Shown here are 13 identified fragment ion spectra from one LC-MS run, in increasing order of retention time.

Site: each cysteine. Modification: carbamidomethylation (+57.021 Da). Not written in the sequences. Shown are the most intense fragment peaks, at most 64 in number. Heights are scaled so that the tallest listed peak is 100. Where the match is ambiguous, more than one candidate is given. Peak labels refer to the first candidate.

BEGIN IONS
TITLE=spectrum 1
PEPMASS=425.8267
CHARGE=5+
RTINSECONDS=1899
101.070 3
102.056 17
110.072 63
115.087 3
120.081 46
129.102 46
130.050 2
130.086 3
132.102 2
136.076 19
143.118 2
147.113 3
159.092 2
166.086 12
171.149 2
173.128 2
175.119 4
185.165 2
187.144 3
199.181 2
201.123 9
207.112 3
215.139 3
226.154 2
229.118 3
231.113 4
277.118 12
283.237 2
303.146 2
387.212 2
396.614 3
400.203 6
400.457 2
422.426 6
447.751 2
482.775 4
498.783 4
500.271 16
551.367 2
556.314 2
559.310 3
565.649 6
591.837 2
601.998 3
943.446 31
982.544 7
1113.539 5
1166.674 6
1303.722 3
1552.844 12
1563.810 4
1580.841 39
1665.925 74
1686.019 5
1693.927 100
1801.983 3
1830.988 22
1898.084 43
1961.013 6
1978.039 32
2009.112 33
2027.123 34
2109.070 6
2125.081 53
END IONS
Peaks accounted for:
mz,ion
166.086,y1 +F
982.544,y8
591.837,y10^2+ +TV
943.446,b8
1580.841,b14
1693.927,b15 +L
1830.988,b16 +H
277.118,y2-H2O
447.751,y7-NH3^2+
482.775,y8-H2O^2+
303.146,b2-NH3
1563.810,b14-NH3
1552.844,a14
1665.925,a15
422.426,precursor-NH3^5+
173.128,TV-CO internal
201.123,TV internal
102.056,imm. E
110.072,imm. H
120.081,imm. F
136.076,imm. Y
Leading candidate: YRAHSRGDTVARPLLHEF (90%)
Calculated mass: 2124.0977 Da

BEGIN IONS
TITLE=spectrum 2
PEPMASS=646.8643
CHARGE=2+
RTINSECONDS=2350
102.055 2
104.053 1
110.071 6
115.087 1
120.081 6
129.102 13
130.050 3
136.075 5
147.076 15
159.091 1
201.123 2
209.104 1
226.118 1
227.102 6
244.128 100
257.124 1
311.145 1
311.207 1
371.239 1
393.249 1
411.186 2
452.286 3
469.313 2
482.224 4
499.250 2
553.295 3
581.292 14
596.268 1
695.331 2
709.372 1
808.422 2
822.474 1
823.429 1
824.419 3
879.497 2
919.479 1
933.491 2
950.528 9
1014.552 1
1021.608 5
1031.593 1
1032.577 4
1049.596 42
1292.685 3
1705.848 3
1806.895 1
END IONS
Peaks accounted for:
mz,ion
147.076,y1 +Q
244.128,y2 +P
824.419,y8
469.313,b4
879.497,b8
950.528,b9 +A
1049.596,b10 +V
130.050,y1-NH3
226.118,y2-H2O
227.102,y2-NH3
452.286,b4-NH3
1031.593,b10-H2O
1032.577,b10-NH3
1021.608,a10
411.186,PPSE internal
482.224,PPSEA internal
581.292,PPSEAV internal
102.055,imm. E
Leading candidate: KILNPPSEAVPQ (90%)
Calculated mass: 1291.7136 Da

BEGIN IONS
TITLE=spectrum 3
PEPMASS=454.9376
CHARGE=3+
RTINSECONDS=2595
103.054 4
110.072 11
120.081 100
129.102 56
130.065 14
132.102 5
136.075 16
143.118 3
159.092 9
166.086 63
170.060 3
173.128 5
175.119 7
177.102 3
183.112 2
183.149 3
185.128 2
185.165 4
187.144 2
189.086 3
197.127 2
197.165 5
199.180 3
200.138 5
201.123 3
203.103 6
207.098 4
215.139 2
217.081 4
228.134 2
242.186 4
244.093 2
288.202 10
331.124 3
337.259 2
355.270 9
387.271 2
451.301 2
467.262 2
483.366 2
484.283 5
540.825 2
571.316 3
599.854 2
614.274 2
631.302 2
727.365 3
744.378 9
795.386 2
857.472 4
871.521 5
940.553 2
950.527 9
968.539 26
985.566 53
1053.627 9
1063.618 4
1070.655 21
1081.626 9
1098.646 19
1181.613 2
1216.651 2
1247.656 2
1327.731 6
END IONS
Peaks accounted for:
mz,ion
166.086,y1 +F
242.186,b2 +KL
355.270,b3 +L
483.366,b4 +K
871.521,b8
985.566,b9 +N
1098.646,b10 +L
337.259,b3-H2O
968.539,b9-NH3
484.283,b9-H2O^2+
1081.626,b10-NH3
540.825,b10-H2O^2+
1070.655,a10
189.086,TS internal
200.138,KA internal
217.081,SE internal
228.134,NL internal
244.093,EN internal
331.124,SEN internal
120.081,imm. F
Leading candidate: KLLKATSENLVF (99%)
Calculated mass: 1361.7919 Da

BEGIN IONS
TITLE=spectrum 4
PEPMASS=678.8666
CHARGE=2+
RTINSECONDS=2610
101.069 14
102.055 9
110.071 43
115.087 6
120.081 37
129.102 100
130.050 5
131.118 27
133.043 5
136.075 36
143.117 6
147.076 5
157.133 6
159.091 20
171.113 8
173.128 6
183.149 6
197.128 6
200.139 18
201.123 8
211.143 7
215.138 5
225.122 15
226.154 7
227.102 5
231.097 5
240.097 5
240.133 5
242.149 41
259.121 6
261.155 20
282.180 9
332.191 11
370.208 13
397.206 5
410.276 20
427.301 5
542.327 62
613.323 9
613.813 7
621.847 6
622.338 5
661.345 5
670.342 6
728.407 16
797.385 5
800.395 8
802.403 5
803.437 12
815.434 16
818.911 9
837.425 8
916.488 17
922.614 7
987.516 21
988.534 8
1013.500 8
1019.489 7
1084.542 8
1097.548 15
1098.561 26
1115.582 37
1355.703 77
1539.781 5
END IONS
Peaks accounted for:
mz,ion
261.155,y2 +KN
332.191,y3 +A
542.327,y5 +PL
728.407,y6 +W
815.434,y7 +S
916.488,y8 +T
987.516,y9 +A
1115.582,y10 +Q
242.149,b2 +LQ
370.208,b3 +Q
1098.561,y10-NH3
613.323,y11-H2O^2+
613.813,y11-NH3^2+
225.122,b2-NH3
797.385,b7-H2O
282.180,PLA internal
410.276,PLAK internal
159.091,imm. W
Leading candidate: LQQATSWPLAKN (99%)
Calculated mass: 1355.7197 Da

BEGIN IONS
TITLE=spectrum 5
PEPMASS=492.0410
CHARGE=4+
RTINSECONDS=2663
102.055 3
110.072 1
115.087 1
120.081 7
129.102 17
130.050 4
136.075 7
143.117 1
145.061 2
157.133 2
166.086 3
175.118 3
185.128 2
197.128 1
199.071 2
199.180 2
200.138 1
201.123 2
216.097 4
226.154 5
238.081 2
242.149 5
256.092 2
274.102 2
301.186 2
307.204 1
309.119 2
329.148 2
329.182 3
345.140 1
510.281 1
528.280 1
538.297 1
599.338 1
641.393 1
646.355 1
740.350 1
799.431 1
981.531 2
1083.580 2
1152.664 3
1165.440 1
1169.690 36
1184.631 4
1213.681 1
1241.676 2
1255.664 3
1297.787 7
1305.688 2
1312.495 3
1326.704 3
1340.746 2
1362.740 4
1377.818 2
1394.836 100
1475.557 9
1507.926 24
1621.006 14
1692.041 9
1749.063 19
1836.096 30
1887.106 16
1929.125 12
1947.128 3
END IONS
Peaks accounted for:
mz,ion
175.118,y1 +R
1169.690,y10
1297.787,y11 +K
1394.836,y12 +P
1507.926,y13 +L
1621.006,y14 +L
1692.041,y15 +A
1749.063,y16 +G
1836.096,y17 +S
130.050,b1 +(+42.01)-S
274.102,b3 +SG
345.140,b4 +A
1152.664,y10-NH3
1377.818,y12-NH3
199.071,b2-H2O
256.092,b3-H2O
102.055,a1
145.061,SG internal
157.133,AL-CO internal
185.128,AL internal
200.138,AK internal
216.097,SGA internal
226.154,PK internal
242.149,GAL internal
329.182,SGAL internal
Leading candidate: (+42.01)-SSGALLPKPQMRGLLAKR (99%)
Calculated mass: 1964.1353 Da

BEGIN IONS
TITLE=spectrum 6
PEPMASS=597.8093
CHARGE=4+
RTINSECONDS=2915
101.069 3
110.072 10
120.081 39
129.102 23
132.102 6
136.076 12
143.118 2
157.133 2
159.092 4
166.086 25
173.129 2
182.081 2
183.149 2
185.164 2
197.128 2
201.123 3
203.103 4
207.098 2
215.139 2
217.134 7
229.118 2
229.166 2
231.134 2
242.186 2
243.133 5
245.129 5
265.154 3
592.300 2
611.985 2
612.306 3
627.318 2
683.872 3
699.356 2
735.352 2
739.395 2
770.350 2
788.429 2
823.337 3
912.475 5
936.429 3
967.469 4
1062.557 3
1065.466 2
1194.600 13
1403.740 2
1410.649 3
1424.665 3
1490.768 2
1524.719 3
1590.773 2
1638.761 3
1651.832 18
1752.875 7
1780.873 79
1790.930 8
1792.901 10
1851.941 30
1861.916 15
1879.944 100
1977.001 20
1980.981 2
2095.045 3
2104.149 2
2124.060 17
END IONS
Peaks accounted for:
mz,ion
166.086,y1 +F
265.154,y2 +V
242.186,b2 +LK
1651.832,b15
1780.873,b16 +E
1879.944,b17 +V
627.318,b17^3+
1977.001,b18 +P
2124.060,b19 +F
1861.916,b17-H2O
1752.875,a16
1851.941,a17
1194.600,precursor^2+
197.128,VP internal
201.123,EV-CO internal
217.134,PF-CO internal
229.118,EV internal
245.129,PF internal
110.072,imm. H
120.081,imm. F
Leading candidate: LKDVRPPHVNADHGDEVPFVF (90%)
Calculated mass: 2387.2022 Da

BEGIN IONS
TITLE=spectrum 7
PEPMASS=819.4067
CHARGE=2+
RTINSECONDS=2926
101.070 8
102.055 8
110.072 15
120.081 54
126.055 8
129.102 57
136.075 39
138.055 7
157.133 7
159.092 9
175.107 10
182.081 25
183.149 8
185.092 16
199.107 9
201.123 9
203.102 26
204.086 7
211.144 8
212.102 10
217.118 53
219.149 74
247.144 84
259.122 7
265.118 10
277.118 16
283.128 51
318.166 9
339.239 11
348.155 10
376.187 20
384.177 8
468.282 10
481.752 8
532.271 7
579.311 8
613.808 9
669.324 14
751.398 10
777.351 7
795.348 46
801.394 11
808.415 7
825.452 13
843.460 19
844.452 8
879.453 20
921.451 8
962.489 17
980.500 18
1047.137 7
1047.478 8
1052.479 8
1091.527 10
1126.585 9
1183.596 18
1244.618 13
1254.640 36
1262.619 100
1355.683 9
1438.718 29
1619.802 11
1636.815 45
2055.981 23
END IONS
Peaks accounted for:
mz,ion
182.081,y1 +Y
283.128,y2 +T
384.177,y3 +T
795.348,y8
1052.479,y10 +KE
1262.619,y12 +PL
247.144,b2 +VF
376.187,b3 +E
843.460,b7
1126.585,b10 +PGE
1183.596,b11 +G
1254.640,b12 +A
1355.683,b13 +T
265.118,y2-H2O
777.351,y8-H2O
1244.618,y12-H2O
825.452,b7-H2O
980.500,b9-NH3
1438.718,b14-H2O
219.149,a2
175.107,TT-CO internal
183.149,PL-CO internal
185.092,TT-H2O internal
203.102,TT internal
211.144,PL internal
277.118,FE internal
339.239,PLK internal
468.282,EPLK internal
102.055,imm. E
120.081,imm. F
136.075,imm. Y
Leading candidate: VFEPLKEPGEGATTY (99%)
Calculated mass: 1636.7985 Da

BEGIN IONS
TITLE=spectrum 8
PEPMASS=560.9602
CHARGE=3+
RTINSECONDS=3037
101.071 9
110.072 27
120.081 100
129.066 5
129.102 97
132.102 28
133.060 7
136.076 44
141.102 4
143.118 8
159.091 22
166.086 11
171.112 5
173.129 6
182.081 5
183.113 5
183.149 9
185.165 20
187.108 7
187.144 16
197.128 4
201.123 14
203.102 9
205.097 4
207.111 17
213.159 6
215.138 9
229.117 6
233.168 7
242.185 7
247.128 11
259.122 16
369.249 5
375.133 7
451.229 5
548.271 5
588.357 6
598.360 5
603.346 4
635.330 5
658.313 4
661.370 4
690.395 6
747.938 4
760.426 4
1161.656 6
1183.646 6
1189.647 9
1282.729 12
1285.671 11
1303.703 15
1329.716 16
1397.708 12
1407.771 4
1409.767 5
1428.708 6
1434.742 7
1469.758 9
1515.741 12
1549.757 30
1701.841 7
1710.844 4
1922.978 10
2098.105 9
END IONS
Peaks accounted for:
mz,ion
132.102,y1 +L
247.128,y2 +D
215.138,b2 +TL
1189.647,b10
1303.703,b11 +N
1434.742,b12 +M
1549.757,b13 +D
229.117,y2-H2O
197.128,b2-H2O
1285.671,b11-H2O
187.144,a2
1161.656,a10
120.081,imm. F
Leading candidate: TLTRAKFEELNMDL (90%)
Calculated mass: 1679.8553 Da

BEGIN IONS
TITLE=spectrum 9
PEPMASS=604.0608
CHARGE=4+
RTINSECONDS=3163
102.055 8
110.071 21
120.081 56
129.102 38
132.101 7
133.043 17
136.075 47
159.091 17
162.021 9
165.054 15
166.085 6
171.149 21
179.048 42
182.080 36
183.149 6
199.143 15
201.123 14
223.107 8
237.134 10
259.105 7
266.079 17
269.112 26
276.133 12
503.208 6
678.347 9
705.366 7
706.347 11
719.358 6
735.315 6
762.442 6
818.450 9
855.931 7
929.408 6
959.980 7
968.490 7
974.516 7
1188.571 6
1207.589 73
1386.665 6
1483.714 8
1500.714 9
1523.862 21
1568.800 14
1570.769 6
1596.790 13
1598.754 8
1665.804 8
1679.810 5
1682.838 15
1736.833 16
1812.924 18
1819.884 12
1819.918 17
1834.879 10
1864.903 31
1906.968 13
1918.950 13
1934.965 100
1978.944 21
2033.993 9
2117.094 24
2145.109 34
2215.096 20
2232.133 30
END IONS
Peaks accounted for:
mz,ion
182.080,y1 +Y
269.112,y2 +S
1864.903,y14
1978.944,y15 +N
199.143,b2 +VV
1934.965,b15
2145.109,b17 +PI
2232.133,b18 +S
171.149,a2
1906.968,a15
102.055,imm. E
110.071,imm. H
136.075,imm. Y
159.091,imm. W
Leading candidate: VVVHNPSRPWWERYQPISY (90%)
Calculated mass: 2412.2127 Da

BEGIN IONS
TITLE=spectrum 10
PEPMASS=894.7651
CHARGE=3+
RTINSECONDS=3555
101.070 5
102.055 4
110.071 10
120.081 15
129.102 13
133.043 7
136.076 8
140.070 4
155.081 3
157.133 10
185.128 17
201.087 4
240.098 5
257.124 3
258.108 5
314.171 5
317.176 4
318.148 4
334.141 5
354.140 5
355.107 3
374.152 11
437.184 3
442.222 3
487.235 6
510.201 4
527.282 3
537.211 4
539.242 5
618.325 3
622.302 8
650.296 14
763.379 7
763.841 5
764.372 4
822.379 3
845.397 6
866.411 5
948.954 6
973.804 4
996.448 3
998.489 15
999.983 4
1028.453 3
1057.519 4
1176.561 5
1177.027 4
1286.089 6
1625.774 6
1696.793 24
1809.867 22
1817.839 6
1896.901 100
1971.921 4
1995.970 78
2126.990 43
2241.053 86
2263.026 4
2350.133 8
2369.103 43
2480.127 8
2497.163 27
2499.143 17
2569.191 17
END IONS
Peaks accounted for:
mz,ion
510.201,y4
866.411,y7 +RTV
763.841,y13^2+
1696.793,y15 +AV
1809.867,y16 +I
1896.901,y17 +S
948.954,y17^2+
1995.970,y18 +V
998.489,y18^2+
2126.990,y19 +M
2241.053,y20 +N
2369.103,y21 +Q
2569.191,y23 +AE
185.128,b2 +IA
314.171,b3 +E
1057.519,b10
1176.561,y21-NH3^2+
2480.127,y22-H2O
539.242,b5-NH3
157.133,a2
201.087,AE internal
240.098,EQ-H2O internal
258.108,EQ internal
318.148,MVS internal
101.070,imm. Q
102.055,imm. E
120.081,imm. F
133.043,imm. C(cam)
Leading candidate: IAEQNMVSIAVGCATRDRTVPFCS (99%)
Calculated mass: 2681.2724 Da

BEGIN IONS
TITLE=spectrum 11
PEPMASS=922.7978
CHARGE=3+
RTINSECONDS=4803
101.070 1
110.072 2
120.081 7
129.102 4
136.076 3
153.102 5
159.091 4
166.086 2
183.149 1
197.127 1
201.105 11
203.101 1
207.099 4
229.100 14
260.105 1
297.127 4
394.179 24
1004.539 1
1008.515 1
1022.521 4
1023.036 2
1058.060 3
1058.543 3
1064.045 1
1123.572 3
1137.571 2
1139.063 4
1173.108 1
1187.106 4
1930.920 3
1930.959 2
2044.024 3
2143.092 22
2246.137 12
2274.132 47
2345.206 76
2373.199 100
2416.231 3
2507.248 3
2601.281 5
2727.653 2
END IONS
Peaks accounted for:
mz,ion
166.086,y1 +F
297.127,y2 +M
394.179,y3 +P
260.105,b2 +MQ
2044.024,b18
1022.521,b18^2+
2143.092,b19 +V
2274.132,b20 +M
1137.571,b20^2+
2373.199,b21 +V
1187.106,b21^2+
2601.281,b23 +PM
2246.137,a20
2345.206,a21
197.127,VP internal
201.105,PM-CO internal
229.100,PM internal
101.070,imm. Q
120.081,imm. F
Leading candidate: MQMFSGERLPIGRGPLCLVMVPMF (90%)
Calculated mass: 2765.3712 Da

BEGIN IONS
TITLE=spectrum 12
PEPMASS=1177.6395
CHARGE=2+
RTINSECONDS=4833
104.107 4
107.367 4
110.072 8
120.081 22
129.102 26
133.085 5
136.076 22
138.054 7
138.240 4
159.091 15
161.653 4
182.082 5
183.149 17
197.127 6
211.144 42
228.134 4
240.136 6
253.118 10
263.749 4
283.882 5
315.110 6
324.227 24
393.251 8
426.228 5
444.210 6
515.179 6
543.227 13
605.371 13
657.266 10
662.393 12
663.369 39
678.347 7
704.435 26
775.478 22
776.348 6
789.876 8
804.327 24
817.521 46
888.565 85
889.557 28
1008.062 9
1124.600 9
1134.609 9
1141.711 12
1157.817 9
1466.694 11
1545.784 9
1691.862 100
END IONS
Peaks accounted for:
mz,ion
182.082,y1 +Y
253.118,y2 +A
663.369,y6
1466.694,y13
605.371,b5
704.435,b6 +V
817.521,b7 +L
888.565,b8 +A
1691.862,b15
1008.062,b18^2+ +PLL
183.149,PL-CO internal
211.144,PL internal
228.134,QV internal
315.110,PGC internal
324.227,PLL internal
657.266,PGCLDN internal
110.072,imm. H
120.081,imm. F
136.076,imm. Y
Leading candidate: LLIHQVLAPGCLDNFPLLSAY (90%)
Calculated mass: 2353.2504 Da

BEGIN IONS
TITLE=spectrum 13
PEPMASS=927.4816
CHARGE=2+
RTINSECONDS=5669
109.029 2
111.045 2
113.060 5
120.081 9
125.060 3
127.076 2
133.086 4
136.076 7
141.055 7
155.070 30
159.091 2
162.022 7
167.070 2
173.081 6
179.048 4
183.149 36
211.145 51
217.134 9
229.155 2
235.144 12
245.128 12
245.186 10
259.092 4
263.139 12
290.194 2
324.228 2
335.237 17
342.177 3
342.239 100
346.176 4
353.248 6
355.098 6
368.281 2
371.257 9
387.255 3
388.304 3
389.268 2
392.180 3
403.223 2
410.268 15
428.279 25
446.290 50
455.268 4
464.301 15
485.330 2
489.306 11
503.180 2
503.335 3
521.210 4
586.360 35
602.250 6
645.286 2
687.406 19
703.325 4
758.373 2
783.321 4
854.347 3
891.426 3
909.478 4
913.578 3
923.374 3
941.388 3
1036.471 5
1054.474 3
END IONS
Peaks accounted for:
mz,ion
245.186,y2 +LL
342.239,y3 +P
489.306,y4 +F
586.360,y5 +P
687.406,y6 +T
913.578,y8 +LL
263.139,b2 +YV
392.180,b3 +E
783.321,b6 +EFD
941.388,b8 +AS
1054.474,b9 +L
324.228,y3-H2O
245.128,b2-H2O
923.374,b8-H2O
1036.471,b9-H2O
235.144,a2
183.149,PL-CO internal
211.145,PL internal
259.092,EE internal
346.176,TPF internal
455.268,PFPL internal
120.081,imm. F
136.076,imm. Y
Leading candidate: YVEEFDASLLTPFPLL (99%)
Calculated mass: 1852.9499 Da

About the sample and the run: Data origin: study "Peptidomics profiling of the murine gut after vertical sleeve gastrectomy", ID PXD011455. Species sampled: Mus musculus. The study asks whether raised plasma GLP-1 and PYY after bariatric surgery come from changes in gut hormone production. Peptides were profiled in stomach, intestinal regions and pancreas of mice after vertical sleeve gastrectomy or sham surgery. Tissue homogenised in 6M guanidine HCl, proteins precipitated with 80% acetonitrile, HLB micro-elution SPE, reduction and alkylation; nano and normal flow LC-MS/MS on Ultimate 3000 with Q Exactive Plus, data-dependent acquisition, intact peptide search. Experimental condition: extract: 80% acetonitrile supernatant, HLB solid phase extraction, reduced and alkylated peptides. No enzymatic digestion preceded the measurement of these peptides.